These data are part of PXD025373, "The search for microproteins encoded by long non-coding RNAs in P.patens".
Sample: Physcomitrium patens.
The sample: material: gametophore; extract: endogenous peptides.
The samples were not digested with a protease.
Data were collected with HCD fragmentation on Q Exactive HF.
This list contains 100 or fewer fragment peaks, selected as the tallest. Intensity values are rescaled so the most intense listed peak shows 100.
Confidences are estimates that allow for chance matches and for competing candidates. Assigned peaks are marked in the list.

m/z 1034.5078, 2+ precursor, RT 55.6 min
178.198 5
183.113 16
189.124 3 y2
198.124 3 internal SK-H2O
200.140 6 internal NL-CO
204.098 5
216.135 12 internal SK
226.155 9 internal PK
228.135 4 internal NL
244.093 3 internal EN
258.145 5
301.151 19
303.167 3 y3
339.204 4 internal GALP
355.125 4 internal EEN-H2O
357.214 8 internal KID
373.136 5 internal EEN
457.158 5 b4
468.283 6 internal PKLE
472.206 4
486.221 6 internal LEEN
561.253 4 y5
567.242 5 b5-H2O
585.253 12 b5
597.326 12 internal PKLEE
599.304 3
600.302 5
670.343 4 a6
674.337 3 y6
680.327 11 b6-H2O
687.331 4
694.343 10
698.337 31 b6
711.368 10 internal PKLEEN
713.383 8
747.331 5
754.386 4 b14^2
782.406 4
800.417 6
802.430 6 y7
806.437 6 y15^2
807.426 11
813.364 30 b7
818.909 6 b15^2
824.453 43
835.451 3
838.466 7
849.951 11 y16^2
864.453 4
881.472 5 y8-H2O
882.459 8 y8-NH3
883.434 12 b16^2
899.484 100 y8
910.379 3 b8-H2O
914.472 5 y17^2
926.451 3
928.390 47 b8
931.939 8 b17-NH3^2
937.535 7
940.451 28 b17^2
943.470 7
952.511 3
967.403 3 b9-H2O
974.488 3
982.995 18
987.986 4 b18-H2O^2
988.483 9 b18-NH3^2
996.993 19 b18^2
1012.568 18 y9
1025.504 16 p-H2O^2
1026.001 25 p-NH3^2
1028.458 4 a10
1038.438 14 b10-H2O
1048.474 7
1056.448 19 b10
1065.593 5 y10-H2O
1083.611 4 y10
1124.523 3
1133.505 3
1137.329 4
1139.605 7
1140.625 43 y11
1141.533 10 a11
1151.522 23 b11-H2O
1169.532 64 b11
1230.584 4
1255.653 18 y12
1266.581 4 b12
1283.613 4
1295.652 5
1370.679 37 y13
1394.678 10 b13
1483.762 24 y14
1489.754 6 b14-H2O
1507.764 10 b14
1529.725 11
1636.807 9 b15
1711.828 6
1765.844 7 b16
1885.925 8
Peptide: (-17.03)-QEESKIDDGALPKLEENLG
Conf.: very high
Modifications: cyclisation to pyroglutamate on the N-terminus
Molecular formula: C88H142N22O35
Theoretical neutral mass: 2067.0008 Da
Share of listed intensity explained: 76%
Bond coverage: 17 of 18
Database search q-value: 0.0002
Measured neutral mass: 2067.001 Da
Order taken from the database: Q1-E2